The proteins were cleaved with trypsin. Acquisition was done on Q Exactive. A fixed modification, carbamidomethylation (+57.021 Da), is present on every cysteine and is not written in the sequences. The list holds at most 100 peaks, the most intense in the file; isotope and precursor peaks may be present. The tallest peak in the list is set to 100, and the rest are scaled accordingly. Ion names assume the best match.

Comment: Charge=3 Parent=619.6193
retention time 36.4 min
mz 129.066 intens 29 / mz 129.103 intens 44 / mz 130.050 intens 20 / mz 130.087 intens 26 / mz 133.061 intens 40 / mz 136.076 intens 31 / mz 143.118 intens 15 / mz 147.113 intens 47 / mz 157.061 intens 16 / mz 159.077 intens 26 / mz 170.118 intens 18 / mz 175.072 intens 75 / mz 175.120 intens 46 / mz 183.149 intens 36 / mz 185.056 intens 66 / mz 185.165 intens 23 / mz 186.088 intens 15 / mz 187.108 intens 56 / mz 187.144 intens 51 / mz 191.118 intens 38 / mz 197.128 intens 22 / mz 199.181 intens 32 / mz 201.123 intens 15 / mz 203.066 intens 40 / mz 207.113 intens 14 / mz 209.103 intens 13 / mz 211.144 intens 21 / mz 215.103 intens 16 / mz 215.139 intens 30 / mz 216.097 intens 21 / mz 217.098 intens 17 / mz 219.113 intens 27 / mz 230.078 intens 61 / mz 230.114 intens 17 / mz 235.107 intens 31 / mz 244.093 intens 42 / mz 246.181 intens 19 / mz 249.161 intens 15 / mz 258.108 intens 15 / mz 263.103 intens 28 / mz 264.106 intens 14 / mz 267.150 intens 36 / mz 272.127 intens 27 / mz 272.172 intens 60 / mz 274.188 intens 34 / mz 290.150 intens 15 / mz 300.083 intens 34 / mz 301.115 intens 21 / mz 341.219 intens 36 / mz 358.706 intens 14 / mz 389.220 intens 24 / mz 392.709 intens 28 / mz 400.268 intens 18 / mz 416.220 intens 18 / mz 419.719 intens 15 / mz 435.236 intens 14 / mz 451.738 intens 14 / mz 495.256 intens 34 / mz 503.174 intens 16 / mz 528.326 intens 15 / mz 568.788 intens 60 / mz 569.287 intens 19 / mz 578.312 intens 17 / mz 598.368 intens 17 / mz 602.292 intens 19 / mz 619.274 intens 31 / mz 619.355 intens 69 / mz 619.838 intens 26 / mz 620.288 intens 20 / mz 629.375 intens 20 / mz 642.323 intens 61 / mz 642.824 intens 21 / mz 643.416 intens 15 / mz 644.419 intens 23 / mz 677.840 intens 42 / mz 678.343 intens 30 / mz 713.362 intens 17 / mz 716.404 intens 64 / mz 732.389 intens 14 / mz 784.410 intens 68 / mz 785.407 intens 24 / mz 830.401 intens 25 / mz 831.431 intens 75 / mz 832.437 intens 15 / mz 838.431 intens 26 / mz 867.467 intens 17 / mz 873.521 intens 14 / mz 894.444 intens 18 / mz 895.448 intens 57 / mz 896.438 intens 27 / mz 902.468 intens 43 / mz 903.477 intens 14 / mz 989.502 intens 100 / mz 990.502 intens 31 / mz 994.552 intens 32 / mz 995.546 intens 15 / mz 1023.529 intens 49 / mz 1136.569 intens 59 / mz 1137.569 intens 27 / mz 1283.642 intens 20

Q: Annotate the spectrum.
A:
- y1 +R, 175.12
- y2 +P, 272.17
- y3 +K, 400.27
- y4 +Q, 528.33
- y5 +T, 629.38
- y6 +S, 716.40
- y6²⁺, 358.71
- y7 +N(deam), 831.43
- y7²⁺, 416.22
- y8 +A, 902.47
- y8²⁺, 451.74
- y9 +S, 989.50
- y9²⁺, 495.26
- y10 +F, 1136.57
- y10²⁺, 568.79
- y11 +F, 1283.64
- y11²⁺, 642.32
- y12²⁺ +A, 677.84
- y13²⁺ +A, 713.36
- b2 +DS, 203.07
- b5 +DNA, 503.17
- b2-H2O, 185.06
- b3-H2O, 300.08
- a2, 175.07
- int. AAF, 290.15
- int. DNA, 301.12
- y10²⁺+i, 569.29
- y11²⁺+i, 642.82
- y12²⁺+i, 678.34
- y7+i, 832.44
- y8+i, 903.48
- y9+i, 990.50
- y10+i, 1137.57

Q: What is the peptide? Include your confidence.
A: DSDNAAFFSAN(deam)STQKPR [very strong]